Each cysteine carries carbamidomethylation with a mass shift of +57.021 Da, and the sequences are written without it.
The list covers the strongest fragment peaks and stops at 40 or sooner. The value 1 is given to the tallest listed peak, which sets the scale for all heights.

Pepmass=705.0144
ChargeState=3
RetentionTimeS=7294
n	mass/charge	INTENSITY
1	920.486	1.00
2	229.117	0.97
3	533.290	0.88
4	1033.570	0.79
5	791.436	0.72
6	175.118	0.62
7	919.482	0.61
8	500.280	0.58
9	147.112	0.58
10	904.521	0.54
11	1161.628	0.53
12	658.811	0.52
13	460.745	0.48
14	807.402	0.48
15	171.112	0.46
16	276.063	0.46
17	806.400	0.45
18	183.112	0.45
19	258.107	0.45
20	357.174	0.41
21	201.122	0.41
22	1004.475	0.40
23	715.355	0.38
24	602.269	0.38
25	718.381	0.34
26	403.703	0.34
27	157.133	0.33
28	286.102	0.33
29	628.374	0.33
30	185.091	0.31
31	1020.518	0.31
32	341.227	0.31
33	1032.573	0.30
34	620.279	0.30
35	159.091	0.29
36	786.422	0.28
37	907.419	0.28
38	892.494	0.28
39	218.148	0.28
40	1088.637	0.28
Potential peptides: {"DCTTTVSMEALLYKPIDR": "fairly confident, 90%"}
Calculated mass: 2112.0231 Da | Precursor error: -0.8 ppm | Source protein: ABR activator of RhoGEF and GTPase (ABR, A0A671YJU5) | Protein positions: 477-494 | Protein's organism: Sparus aurata
Labelled peaks: 175.118 -> y(1), 276.063 -> b(2), 500.280 -> y(4), 628.374 -> y(5), 718.381 -> y(12)++, 791.436 -> y(6), 904.521 -> y(7), 919.482 -> y(16)++, 1088.637 -> y(9)

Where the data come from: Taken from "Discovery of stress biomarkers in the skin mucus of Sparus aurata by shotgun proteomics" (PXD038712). The sample analysed here came from Sparus aurata. Recorded for this sample: material: skin mucus; treatment: repeated net-handling. Protein digestion was performed with trypsin. These spectra were measured on Q Exactive.